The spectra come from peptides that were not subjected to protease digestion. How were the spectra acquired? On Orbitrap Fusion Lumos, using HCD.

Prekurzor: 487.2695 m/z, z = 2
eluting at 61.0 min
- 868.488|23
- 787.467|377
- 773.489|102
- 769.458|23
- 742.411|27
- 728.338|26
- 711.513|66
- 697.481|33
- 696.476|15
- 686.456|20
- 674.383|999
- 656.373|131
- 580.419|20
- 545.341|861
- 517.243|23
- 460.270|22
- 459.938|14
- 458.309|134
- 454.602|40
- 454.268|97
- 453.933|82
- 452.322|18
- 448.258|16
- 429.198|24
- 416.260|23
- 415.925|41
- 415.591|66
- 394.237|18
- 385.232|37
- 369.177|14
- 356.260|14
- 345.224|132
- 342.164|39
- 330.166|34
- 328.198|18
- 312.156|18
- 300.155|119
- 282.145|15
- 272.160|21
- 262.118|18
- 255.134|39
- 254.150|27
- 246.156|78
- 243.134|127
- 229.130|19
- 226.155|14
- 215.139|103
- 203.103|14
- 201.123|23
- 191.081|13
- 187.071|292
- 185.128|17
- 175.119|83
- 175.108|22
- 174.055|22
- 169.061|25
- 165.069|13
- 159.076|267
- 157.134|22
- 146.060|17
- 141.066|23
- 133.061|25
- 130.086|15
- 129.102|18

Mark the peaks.
175.119: y1 +R
246.156: y2 +A
345.224: y3 +V
458.309: y4 +L
545.341: y5 +S
674.383: y6 +E
787.467: y7 +L
394.237: y7^2
187.071: b2 +DA
300.155: b3 +L
429.198: b4 +E
229.130: y2-NH3
328.198: y3-NH3
656.373: y6-H2O
769.458: y7-H2O
385.232: y7-H2O^2
169.061: b2-H2O
282.145: b3-H2O
159.076: a2
272.160: a3
157.134: internal AL-CO
185.128: internal AL
201.123: internal SL
215.139: internal LE-CO
243.134: internal LE
312.156: internal LES-H2O
330.166: internal LES

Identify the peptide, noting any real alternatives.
{"DALESLVAR": 0.99}

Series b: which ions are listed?
b2, b3 and b4.

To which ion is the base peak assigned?
m/z 674.383 is labelled y6, which refers to the last 6 residues (ESLVAR), charge 1+.